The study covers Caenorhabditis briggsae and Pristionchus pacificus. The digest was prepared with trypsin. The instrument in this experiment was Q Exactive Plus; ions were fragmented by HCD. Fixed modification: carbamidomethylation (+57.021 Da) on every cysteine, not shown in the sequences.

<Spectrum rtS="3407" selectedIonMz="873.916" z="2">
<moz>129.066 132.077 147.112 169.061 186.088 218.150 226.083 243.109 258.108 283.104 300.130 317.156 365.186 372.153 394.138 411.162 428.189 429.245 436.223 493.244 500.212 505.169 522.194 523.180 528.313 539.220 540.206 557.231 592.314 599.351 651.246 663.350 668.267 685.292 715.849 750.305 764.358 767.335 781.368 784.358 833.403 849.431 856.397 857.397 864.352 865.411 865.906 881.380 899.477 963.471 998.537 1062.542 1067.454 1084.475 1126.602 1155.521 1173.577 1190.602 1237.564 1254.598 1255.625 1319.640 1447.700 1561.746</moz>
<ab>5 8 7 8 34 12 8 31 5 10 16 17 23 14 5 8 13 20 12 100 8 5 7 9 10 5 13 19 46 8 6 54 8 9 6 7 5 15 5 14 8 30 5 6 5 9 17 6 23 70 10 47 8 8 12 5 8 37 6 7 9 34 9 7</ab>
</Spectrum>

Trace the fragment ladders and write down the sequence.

The precursor appears at m/z 873.916 with charge 2+; its neutral mass is 1745.817 Da.

y ions in order from the C-terminus, measured from water plus a proton (19.018):
y1 147.112: +128.094 = K
y2 218.150: +71.038 = A
y3 365.186: +147.036 = M(+15.99)
y4 436.223: +71.037 = A
y5 493.244: +57.021 = G
y6 592.314: +99.070 = V
y7 663.350: +71.036 = A
y8 849.431: +186.081 = W
y9 963.471: +114.040 = N
y10 1062.542: +99.071 = V
y11 1190.602: +128.060 = Q
y12 1319.640: +129.038 = E
y13 1447.700: +128.060 = Q
y14 1561.746: +114.046 = N
Taking the last y ion from MH+ leaves 185.08 = possibly A + N, or G + Q (order not shown)

b series, N-terminal end first, starting from the mass of a proton (1.007):
b2 186.088: +185.081 = possibly A + N, or G + Q (order not shown)
b3 300.130: +114.042 = N
b4 428.189: +128.059 = Q
b5 557.231: +129.042 = E
b6 685.292: +128.061 = Q
b7 784.358: +99.066 = V
b9 1084.475: +300.117 = possibly H + Y, or N + W (order not shown)
b10 1155.521: +71.046 = A
b11 1254.598: +99.077 = V

That gives <gap 185.081>NQEQVNWAVGAM[+15.9949]AK; these steps do not settle the rest.

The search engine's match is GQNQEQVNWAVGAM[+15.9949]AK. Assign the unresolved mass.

GQ accounts for the 185.081 gap (calc. 185.080).
Calculated mass 1745.816 Da; observed 1745.817 Da.

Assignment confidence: secure
Fragment matches: 147.112 y1, 218.150 y2, 365.186 y3, 436.223 y4, 493.244 y5, 592.314 y6, 663.350 y7, 849.431 y8, 963.471 y9, 1062.542 y10, 1190.602 y11, 1319.640 y12, 1447.700 y13, 1561.746 y14, 186.088 b2, 300.130 b3, 428.189 b4, 557.231 b5, 685.292 b6, 784.358 b7, 1084.475 b9, 1155.521 b10, 1254.598 b11, 429.245 y5-CH4SO, 528.313 y6-CH4SO, 599.351 y7-CH4SO, 899.477 y9-CH4SO, 998.537 y10-CH4SO, 1126.602 y11-CH4SO, 1173.577 y11-NH3, 169.061 b2-NH3, 283.104 b3-NH3, 411.162 b4-NH3, 539.220 b5-H2O, 540.206 b5-NH3, 668.267 b6-NH3, 767.335 b7-NH3, 881.380 b8-NH3, 1067.454 b9-NH3, 1237.564 b11-NH3, 865.411 prec-NH3²⁺, 129.066 int. GA, 243.109 int. QN, 258.108 int. QE, 372.153 int. NQE, 500.212 int. QNQE, 865.906 prec-NH3²⁺+i